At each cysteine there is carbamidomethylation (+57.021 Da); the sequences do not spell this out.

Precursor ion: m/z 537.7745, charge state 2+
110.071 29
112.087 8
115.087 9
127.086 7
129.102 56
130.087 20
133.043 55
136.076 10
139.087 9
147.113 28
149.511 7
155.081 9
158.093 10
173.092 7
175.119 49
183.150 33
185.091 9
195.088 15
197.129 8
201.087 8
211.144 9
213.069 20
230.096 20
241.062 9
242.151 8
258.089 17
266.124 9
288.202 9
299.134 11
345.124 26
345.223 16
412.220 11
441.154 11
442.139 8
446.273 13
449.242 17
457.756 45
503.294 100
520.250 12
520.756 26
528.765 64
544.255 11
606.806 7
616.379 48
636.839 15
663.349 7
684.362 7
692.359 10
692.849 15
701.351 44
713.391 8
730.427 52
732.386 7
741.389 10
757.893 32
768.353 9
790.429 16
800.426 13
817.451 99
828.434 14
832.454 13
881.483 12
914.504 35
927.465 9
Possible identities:
1) CPSNLGTGLR (confidence 0.90)
Modified residues: only the fixed ones; Monoisotopic mass: 1073.5288 Da; Bonds covered: 9 of 9; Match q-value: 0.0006; Specificity: one end was not made by the enzyme; Order not shown by the fragments: none
Marked peaks:
m/z 503.29: y5
m/z 817.45: y8
m/z 528.77: precursor-H2O^2
m/z 133.04: a1
m/z 730.43: y7
m/z 175.12: y1
m/z 616.38: y6
m/z 457.76: y9^2
m/z 914.50: y9
m/z 345.12: b3
m/z 230.10: a2
m/z 258.09: b2
m/z 449.24: y9-NH3^2
m/z 345.22: y3
m/z 446.27: y4
m/z 800.43: y8-NH3
m/z 412.22: int(PSNL)
m/z 441.15: b4-H2O
m/z 299.13: int(PSN)
m/z 158.09: y1-NH3
m/z 185.09: int(PS)
m/z 288.20: y2
m/z 713.39: y7-NH3
m/z 442.14: b4-NH3
m/z 112.09: immonium R-NH3

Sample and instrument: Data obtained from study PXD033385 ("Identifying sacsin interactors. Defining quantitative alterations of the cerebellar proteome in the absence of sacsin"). The study covers Homo sapiens and Mus musculus. Experimental condition: strain: C57BL/6; material: cerebellum; genotype: wild type; extract: whole tissue lysate (8 M urea); method: Orbitrap Exploris 480. Protease used: trypsin. For these spectra the fragmentation method was HCD.